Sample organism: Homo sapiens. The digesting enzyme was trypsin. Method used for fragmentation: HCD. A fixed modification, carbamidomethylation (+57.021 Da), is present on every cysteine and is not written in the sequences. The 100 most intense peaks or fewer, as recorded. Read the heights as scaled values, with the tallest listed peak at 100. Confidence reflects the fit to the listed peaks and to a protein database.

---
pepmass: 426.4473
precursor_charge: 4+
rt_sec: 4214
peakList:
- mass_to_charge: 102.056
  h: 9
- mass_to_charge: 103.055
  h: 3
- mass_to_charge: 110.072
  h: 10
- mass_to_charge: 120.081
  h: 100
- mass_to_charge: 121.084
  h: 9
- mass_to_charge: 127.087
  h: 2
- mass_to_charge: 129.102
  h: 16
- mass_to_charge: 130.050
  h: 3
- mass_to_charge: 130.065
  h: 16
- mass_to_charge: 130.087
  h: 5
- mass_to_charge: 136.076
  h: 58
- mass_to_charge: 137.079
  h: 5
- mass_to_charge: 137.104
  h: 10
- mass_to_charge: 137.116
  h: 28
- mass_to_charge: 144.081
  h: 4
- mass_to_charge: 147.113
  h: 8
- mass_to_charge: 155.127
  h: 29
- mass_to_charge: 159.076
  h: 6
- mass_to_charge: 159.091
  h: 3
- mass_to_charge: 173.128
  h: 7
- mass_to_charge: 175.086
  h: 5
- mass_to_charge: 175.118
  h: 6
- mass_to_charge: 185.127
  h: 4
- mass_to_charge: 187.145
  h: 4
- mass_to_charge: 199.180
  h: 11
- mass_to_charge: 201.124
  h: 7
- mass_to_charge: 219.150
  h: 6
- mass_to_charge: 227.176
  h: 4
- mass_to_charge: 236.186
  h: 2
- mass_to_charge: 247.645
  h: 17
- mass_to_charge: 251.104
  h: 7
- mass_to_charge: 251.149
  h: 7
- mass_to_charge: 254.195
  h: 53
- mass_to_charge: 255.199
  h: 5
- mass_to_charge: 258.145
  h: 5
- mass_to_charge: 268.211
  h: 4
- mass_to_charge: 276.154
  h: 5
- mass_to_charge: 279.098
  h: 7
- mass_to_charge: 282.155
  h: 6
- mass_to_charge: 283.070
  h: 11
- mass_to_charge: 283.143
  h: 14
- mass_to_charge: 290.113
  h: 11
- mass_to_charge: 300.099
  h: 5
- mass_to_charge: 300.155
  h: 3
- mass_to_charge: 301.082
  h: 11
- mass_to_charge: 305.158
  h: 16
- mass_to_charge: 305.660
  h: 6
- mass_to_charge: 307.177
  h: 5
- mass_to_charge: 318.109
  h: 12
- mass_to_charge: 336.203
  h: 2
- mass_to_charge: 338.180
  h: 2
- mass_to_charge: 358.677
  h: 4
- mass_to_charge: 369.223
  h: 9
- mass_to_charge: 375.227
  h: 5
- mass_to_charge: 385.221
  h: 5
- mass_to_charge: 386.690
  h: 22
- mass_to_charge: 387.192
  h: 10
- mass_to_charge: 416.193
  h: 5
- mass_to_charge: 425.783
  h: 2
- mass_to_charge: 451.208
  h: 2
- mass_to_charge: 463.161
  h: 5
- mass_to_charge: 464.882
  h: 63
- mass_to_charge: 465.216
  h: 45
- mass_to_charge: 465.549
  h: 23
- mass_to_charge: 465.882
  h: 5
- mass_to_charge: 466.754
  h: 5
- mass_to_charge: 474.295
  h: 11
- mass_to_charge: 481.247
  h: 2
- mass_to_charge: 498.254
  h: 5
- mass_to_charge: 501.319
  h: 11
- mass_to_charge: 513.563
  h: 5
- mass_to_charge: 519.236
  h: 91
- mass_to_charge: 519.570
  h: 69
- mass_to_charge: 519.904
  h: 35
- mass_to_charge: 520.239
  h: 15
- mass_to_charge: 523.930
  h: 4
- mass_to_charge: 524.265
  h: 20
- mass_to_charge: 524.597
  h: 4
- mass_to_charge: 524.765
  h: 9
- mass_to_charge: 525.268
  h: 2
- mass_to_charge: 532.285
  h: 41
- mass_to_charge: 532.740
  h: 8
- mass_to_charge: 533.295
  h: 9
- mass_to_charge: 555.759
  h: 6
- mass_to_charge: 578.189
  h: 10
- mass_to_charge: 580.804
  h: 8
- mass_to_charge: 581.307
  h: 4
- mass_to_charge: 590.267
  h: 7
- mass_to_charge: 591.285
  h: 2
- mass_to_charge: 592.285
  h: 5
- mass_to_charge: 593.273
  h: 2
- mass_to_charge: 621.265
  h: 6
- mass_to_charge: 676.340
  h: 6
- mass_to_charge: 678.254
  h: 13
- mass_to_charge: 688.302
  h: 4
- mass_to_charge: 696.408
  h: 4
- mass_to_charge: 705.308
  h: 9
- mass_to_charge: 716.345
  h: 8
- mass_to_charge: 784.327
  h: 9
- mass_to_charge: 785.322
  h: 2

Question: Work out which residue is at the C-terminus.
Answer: Arginine, i.e. R.

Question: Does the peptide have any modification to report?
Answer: Yes, specifically deamidation on N9.

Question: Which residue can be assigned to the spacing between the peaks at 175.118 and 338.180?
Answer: The gap equals 163.062 and corresponds to tyrosine (Y), which has a residue mass of 163.063.

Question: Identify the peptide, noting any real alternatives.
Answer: FYGRDYEYN[Deamidated]RYR 99%

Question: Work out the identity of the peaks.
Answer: 102.056 immonium E, 120.081 immonium F, 121.084 immonium F isotope, 136.076 immonium Y, 137.079 immonium Y isotope, 175.118 y1, 247.645 y3(2+), 251.104 internal DY-CO, 279.098 internal DY, 283.143 a2, 305.158 y4(2+), 305.660 y4(2+) isotope, 338.180 y2, 386.690 y5(2+), 387.192 y5(2+) isotope, 451.208 y6(2+), 464.882 y10(3+), 465.216 y10(3+) isotope, 465.549 y10(3+) 2nd isotope, 465.882 y10(3+) 3rd isotope, 519.236 y11(3+), 519.570 y11(3+) isotope, 519.904 y11(3+) 2nd isotope, 520.239 y11(3+) 3rd isotope, 524.265 b4, 525.268 b4 isotope, 532.740 y7(2+), 590.267 y8(2+), 592.285 y4-NH3, 688.302 y10-NH3(2+), 784.327 b6-H2O

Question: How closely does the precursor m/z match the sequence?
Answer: The theoretical value, m/z 426.4457, yields a relative error of +3.8 ppm.

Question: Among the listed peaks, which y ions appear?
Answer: y1, y2, y3, y4, y5, y6, y7, y8, y10 and y11.

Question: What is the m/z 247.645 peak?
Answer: m/z 247.645 is due to y3(2+), that is, the last 3 residues (RYR), charge 2+.